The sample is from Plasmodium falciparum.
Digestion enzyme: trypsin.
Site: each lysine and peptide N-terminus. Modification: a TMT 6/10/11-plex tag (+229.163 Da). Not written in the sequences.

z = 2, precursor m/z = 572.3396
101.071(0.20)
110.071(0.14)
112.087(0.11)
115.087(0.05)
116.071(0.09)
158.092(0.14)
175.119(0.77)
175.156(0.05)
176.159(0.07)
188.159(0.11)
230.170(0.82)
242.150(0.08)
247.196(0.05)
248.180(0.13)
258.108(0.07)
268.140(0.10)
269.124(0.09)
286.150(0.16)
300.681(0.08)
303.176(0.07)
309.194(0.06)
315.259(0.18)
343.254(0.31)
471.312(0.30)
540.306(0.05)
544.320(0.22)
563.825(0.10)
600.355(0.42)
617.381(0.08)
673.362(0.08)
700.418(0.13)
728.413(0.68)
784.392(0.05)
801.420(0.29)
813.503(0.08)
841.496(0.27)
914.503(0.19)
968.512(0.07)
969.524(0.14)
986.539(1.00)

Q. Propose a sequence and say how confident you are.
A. LQEQLQR
How sure: 99%
Not ruled out: none

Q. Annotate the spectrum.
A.
m/z 175.119: y1
m/z 303.176: y2
m/z 544.320: y4
m/z 673.362: y5
m/z 801.420: y6
m/z 343.254: b1
m/z 471.312: b2
m/z 600.355: b3
m/z 728.413: b4
m/z 841.496: b5
m/z 158.092: y1-NH3
m/z 286.150: y2-NH3
m/z 784.392: y6-NH3
m/z 315.259: a1
m/z 700.418: a4
m/z 813.503: a5
m/z 563.825: parent-NH3^2+
m/z 242.150: internal QL
m/z 258.108: internal QE
m/z 101.071: immonium Q
m/z 112.087: immonium R-NH3
m/z 230.170: tag ion

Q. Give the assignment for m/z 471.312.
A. The peak at m/z 471.312 belongs to b2, i.e. the first 2 residues (LQ), charge 1+.

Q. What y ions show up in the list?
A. y1, y2, y4, y5 and y6.

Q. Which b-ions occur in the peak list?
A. b1, b2, b3, b4 and b5.